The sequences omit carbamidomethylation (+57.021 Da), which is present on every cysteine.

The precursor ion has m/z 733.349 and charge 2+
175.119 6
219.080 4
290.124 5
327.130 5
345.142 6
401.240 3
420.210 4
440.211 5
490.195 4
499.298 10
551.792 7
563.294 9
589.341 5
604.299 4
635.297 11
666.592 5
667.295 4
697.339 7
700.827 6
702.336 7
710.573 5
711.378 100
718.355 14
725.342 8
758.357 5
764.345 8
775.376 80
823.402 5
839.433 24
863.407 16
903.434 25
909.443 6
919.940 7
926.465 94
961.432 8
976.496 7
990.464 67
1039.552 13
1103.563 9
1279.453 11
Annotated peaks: 175.12 is y1, 563.29 is y4, 775.38 is y6, 903.43 is y7, 990.46 is y8, 1103.56 is y9, 499.30 is y4-CH4SO, 711.38 is y6-CH4SO, 758.36 is y6-NH3, 839.43 is y7-CH4SO, 926.47 is y8-CH4SO, 1039.55 is y9-CH4SO, 345.14 is b4-H2O
Best match: TSSSLSQPDLQM[Oxidation]R - 99%
Matched intensity: 71%
Bonds covered: 6 of 12
Protein match: Fatty acid photodecarboxylase, chloroplastic (FAP, A8JHB7)
Residues: 400-412
Observed mass: 1464.683 Da
Order not shown by the fragments: T1-S4, P8-D9, L10-M12

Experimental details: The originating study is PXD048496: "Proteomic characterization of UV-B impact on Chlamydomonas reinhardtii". The biological source of the sample is Chlamydomonas reinhardtii. Cleaved with trypsin. The instrument was Q Exactive HF.